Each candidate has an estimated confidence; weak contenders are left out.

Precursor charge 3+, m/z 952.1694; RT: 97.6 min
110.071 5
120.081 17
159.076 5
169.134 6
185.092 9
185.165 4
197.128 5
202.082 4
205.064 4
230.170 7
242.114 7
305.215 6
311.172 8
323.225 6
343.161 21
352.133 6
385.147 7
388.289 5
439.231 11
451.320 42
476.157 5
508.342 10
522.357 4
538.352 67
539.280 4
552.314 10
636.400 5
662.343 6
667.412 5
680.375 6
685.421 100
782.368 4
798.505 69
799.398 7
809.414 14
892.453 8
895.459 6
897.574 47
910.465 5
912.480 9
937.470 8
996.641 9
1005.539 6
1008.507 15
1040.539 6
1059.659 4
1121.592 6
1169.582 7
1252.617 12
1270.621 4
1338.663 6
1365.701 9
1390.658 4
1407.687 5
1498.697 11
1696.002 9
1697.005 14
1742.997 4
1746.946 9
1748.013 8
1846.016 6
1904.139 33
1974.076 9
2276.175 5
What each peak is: 451.320 y1+, 538.352 y2+, 685.421 y3+, 798.505 y4+, 897.574 y5+, 996.641 y6+, 159.076 b2+, 799.398 b8+, 912.480 b9+, 1040.539 b10+, 1169.582 b11+, 1270.621 b12+, 667.412 y3-H2O+, 242.114 b3-H2O+, 343.161 b4-H2O+, 539.280 b6-H2O+, 782.368 b8-NH3+, 895.459 b9-NH3+, 1252.617 b12-H2O+, 1365.701 b13-H2O+, 169.134 internal-PV-CO, 197.128 internal-PV, 202.082 internal-SN, 311.172 internal-PVN, 439.231 internal-PVNQ, 476.157 internal-SNNC[Carbamidomethyl], 552.314 internal-PVNQI, 680.375 internal-PVNQIQ, 120.081 F immonium, 305.215 cleaved tag
Candidate: SATTPVNQIQETISNNC[Carbamidomethyl]VVIFSK[TMTpro]
How sure: very high
Other contenders: -
Modifications: carbamidomethylation on C17 and a TMTpro tag on K23; Monoisotopic mass: 2853.4867 Da; Mass error: -0.1 ppm; Measured neutral mass: 2853.486 Da

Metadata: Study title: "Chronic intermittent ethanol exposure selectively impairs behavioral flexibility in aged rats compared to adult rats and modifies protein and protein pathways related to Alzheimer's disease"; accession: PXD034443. Taxon: Rattus norvegicus. Conditions of this sample: material: hippocampus; time: young adult (8 weeks old at start); tmt mix: ethanol gavage and water gavage rats; fraction: 5. The digestion used trypsin. The mass spectrometer was Q Exactive HF.